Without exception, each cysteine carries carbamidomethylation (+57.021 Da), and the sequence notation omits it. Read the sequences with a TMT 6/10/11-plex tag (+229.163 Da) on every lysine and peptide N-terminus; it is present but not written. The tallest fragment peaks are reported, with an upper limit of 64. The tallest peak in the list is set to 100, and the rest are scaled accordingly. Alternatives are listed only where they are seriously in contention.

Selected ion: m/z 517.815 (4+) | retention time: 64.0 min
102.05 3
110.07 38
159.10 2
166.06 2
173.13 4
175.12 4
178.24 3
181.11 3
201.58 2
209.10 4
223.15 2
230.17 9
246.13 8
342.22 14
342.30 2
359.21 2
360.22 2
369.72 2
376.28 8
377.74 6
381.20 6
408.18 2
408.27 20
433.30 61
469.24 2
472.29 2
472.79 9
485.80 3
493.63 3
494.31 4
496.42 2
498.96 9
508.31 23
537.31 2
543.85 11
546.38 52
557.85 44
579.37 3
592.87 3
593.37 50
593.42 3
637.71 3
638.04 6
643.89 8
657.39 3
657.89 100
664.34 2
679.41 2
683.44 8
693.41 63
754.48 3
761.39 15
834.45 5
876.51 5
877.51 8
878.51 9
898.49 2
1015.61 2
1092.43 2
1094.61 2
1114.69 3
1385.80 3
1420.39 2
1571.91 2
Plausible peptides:
* KLDEAVAEAHLGK	99%
Theoretical neutral mass: 2067.2297 Da | Share of listed intensity explained: 76% | Bond coverage: 10 of 12 | From protein: S-adenosyl-L-homocysteine hydrolase NAD binding domain-containing protein (AHCY, A0ABI7Z0G6) | Residues: 397-409
Ions assigned:
m/z 102.05: imm. E
m/z 110.07: imm. H
m/z 181.11: int AH-28
m/z 209.10: int AH
m/z 230.17: cleaved tag
m/z 342.22: y4^2+
m/z 376.28: y1
m/z 377.74: y5^2+
m/z 408.27: b3^2+
m/z 433.30: y2
m/z 472.79: b4^2+
m/z 508.31: b5^2+
m/z 546.38: y3
m/z 557.85: b6^2+
m/z 593.37: b7^2+
m/z 657.89: b8^2+
m/z 683.44: y4
m/z 693.41: b9^2+
m/z 754.48: y5
m/z 1015.61: b5
m/z 1114.69: b6
m/z 1385.80: b9

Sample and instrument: Material from Felis catus was analysed. Proteins were digested with trypsin. MS used: Orbitrap Fusion Lumos.